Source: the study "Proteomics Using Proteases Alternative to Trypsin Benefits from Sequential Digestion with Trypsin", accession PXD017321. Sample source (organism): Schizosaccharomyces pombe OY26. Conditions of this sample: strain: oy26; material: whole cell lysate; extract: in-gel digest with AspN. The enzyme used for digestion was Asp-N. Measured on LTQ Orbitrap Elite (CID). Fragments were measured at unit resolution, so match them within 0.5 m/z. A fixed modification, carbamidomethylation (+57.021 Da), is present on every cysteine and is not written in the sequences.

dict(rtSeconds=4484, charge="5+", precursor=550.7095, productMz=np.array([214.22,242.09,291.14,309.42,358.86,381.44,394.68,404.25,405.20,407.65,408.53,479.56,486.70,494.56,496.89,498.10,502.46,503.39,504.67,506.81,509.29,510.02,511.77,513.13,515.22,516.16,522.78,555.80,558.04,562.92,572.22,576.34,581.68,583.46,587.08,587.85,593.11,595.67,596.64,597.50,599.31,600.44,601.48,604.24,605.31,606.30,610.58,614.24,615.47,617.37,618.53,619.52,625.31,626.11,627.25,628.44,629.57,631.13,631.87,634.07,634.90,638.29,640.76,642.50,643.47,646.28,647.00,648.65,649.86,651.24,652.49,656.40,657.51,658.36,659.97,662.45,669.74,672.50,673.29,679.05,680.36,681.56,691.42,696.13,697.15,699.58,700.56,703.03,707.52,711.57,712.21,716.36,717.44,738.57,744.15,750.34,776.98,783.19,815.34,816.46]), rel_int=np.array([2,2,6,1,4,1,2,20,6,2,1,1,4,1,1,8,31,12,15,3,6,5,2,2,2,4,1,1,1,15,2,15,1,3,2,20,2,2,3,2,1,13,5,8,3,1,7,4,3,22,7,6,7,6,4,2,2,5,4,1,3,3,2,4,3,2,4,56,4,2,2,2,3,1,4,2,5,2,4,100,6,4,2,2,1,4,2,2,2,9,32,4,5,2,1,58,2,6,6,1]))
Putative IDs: {"DRLLFAVPKKGRLYESCVNVLKGS": 0.99}
Modified residues: only the fixed ones | Molecular formula: C123H205N35O34S | Monoisotopic mass: 2748.5109 Da | Precursor mass error: +0.1 ppm | Share of listed intensity explained: 31% | Backbone bonds with an ion: 3 of 23 | Protein: ATP phosphoribosyltransferase (his1, P40373) | Species: Schizosaccharomyces pombe | Neutral mass: 2748.511 Da | Order not shown by the fragments: D1-V18, N19-V20, K22-S24
Marked peaks:
mz,ion
291.14,y3
404.25,y4
617.37,y6
712.21,b18+++
600.44,y6-NH3
679.05,y18+++ or b17+++
405.20,y4 iso1
601.48,y6-NH3 iso1
618.53,y6 iso1